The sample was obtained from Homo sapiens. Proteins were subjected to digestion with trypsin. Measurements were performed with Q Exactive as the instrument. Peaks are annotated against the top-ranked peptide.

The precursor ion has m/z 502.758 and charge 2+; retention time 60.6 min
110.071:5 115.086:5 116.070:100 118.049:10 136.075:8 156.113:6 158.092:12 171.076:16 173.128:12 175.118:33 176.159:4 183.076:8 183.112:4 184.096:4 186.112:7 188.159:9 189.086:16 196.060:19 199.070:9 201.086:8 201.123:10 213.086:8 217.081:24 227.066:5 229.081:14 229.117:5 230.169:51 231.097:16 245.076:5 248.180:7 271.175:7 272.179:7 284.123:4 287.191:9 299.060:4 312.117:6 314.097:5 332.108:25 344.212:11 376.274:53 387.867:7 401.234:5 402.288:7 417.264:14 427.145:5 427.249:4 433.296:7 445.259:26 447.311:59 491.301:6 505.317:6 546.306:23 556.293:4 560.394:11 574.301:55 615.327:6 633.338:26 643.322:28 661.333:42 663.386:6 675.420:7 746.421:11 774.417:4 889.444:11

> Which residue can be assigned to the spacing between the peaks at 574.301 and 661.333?
Gap: 87.032 | Match: serine (S) | Residue mass: 87.032

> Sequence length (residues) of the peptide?
Residue count: 8.

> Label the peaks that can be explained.
116.070 → y1
574.301 → b4
230.169 → whole tag
661.333 → b5
643.322 → b5-H2O
633.338 → a5
445.259 → b3
546.306 → a4
231.097 → y2
417.264 → a3
889.444 → b7
344.212 → b2
746.421 → a6
287.191 → b1
213.086 → y2-H2O
556.293 → b4-H2O
427.249 → b3-H2O
774.417 → b6

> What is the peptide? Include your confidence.
(tmt)-GGTESLDP, 99%

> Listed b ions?
b1, b2, b3, b4, b5, b6 and b7.